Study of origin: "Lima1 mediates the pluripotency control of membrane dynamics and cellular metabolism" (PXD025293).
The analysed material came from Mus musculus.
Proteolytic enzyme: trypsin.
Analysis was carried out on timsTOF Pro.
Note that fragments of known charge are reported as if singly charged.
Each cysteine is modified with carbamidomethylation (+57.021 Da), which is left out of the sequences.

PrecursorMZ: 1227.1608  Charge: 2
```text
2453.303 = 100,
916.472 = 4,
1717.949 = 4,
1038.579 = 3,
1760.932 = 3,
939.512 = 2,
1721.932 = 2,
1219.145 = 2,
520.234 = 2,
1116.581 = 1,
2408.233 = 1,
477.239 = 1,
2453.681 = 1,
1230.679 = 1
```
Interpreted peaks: {"parent": 2453.303, "y8": 916.472, "b10": 1038.579, "b9": 939.512, "y4": 520.234, "y10": 1116.581}
Candidate peptides:
#1 IGPLQSTLEVGLESLPLSVSEER - 60%
#2 something else - 40%